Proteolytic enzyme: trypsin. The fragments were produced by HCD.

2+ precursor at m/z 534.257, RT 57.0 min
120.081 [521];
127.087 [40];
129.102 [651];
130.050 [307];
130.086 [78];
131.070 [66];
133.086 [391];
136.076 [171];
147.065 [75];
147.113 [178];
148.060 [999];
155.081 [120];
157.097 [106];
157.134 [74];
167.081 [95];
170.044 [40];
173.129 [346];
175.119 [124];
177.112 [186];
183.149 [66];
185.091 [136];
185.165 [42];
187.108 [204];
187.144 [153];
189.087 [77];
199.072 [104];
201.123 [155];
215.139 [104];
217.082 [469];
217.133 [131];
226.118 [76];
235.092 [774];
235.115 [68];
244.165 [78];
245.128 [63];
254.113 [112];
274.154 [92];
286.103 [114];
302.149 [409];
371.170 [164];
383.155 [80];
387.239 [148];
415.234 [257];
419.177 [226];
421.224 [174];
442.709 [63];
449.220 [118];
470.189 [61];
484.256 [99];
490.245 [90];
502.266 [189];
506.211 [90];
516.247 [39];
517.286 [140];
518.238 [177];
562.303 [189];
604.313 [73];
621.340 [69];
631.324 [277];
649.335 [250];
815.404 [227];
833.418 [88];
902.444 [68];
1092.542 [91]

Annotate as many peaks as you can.
120.081 -> Imm-F, 127.087 -> int PG-CO, 130.050 -> y1-H2O, 148.060 -> y1, 155.081 -> int PG, 157.097 -> int SP-CO, 167.081 -> int SP-H2O, 173.129 -> int LS-CO, 185.091 -> int SP, 201.123 -> int LS, 217.082 -> y2-H2O, 217.133 -> a2, 235.092 -> y2, 245.128 -> b2, 274.154 -> a3, 302.149 -> b3, 415.234 -> int PGFL, 419.177 -> y4, 421.224 -> a4, 449.220 -> b4, 502.266 -> int PGFLS, 506.211 -> y5, 562.303 -> b5, 621.340 -> a6, 631.324 -> b6-H2O, 649.335 -> b6, 815.404 -> b8-H2O, 833.418 -> b8, 902.444 -> b9-H2O

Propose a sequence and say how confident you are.
FPGFLSPSSE
P(correct): 0.98

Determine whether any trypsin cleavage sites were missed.
No, none.